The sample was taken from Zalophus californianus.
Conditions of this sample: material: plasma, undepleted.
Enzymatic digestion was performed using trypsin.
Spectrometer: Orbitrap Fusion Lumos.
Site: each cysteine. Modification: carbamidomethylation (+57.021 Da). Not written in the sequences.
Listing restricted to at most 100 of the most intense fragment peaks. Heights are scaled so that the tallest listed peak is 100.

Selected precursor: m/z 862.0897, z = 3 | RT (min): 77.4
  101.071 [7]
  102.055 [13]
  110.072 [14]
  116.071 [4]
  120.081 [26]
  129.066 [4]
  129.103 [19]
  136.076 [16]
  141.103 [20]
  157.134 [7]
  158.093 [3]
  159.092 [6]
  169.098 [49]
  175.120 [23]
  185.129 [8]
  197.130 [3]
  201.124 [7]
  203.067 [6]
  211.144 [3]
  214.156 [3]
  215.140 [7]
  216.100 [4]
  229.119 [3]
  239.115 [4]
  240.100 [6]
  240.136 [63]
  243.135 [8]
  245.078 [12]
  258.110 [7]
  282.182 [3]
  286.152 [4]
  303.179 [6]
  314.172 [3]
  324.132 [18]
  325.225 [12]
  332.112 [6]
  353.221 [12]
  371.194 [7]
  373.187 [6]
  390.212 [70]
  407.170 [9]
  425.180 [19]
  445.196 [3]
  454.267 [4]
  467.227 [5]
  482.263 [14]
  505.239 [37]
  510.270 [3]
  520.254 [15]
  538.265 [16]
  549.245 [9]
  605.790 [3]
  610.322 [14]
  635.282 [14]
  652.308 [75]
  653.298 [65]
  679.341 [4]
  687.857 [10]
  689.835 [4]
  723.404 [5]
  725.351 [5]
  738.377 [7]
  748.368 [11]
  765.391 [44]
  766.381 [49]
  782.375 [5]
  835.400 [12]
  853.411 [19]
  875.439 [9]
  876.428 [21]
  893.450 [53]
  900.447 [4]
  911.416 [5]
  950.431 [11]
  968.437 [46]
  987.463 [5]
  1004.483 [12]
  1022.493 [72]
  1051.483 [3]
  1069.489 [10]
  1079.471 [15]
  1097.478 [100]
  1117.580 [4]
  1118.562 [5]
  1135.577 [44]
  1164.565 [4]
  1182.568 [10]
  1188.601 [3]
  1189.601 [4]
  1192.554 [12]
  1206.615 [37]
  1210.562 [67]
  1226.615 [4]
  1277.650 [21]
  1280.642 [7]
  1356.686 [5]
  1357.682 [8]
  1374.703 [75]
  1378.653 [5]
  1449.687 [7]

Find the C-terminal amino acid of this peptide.
R = arginine.

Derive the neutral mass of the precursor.
Multiplying (m/z − 1.00728) by 3 gives a neutral mass of 2583.247 Da.

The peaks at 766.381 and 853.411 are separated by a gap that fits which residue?
The spacing comes out at 87.030. That corresponds to serine (S), residue mass 87.032.

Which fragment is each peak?
101.071 [imm. Q] | 102.055 [imm. E] | 110.072 [imm. H] | 120.081 [imm. F] | 141.103 [PA-CO internal] | 157.134 [AL-CO internal] | 158.093 [y1-NH3] | 169.098 [PA internal] | 175.120 [y1] | 185.129 [AL internal] | 197.130 [TL-H2O internal] | 201.124 [LS internal] | 203.067 [SD internal] | 211.144 [LP internal] | 215.140 [TL internal] | 216.100 [SQ internal] | 229.119 [LD internal] | 239.115 [HT internal] | 240.100 [EQ-H2O internal] | 240.136 [PAA internal] | 243.135 [EL internal] | 245.078 [DE internal] | 258.110 [EQ internal] | 282.182 [LPA internal] | 286.152 [y2-NH3] | 303.179 [y2] | 314.172 [ALE internal] | 324.132 [b3] | 332.112 [SDE internal] | 353.221 [LPAA internal] | 371.194 [LEQ internal] | 373.187 [y3-NH3] | 390.212 [y3] | 407.170 [b4-H2O] | 425.180 [b4] | 445.196 [LSDE internal] | 467.227 [HTLD internal] | 482.263 [PAALE internal] | 505.239 [y4] | 510.270 [a5] | 520.254 [b5-H2O] | 538.265 [b5] | 549.245 [b10^2+] | 605.790 [b11^2+] | 610.322 [PAALEQ internal] | 635.282 [b6-H2O] | 652.308 [y5] | 653.298 [b6] | 679.341 [y12-NH3^2+] | 687.857 [y12^2+] | 689.835 [b13^2+] | 725.351 [b14^2+] | 738.377 [a7] | 748.368 [b7-H2O] | 765.391 [y6] | 766.381 [b7] | 835.400 [b8-H2O] | 853.411 [b8] | 875.439 [y7-H2O] | 876.428 [y7-NH3] | 893.450 [y7] | 950.431 [b9-H2O] | 968.437 [b9] | 1004.483 [y8-H2O] | 1022.493 [y8] | 1069.489 [a10] | 1079.471 [b10-H2O] | 1097.478 [b10] | 1117.580 [y9-H2O] | 1118.562 [y9-NH3] | 1135.577 [y9] | 1182.568 [a11] | 1188.601 [y10-H2O] | 1189.601 [y10-NH3] | 1192.554 [b11-H2O] | 1206.615 [y10] | 1210.562 [b11] | 1226.615 [y22-NH3^2+] | 1277.650 [y11] | 1356.686 [y12-H2O] | 1357.682 [y12-NH3] | 1374.703 [y12] | 1378.653 [b13] | 1449.687 [b14]

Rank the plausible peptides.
{"DAHTLDLSDELPAALEQIFDSQR": "99%"}

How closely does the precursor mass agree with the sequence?
Compared with the calculated m/z (862.0890), the error amounts to +0.8 ppm.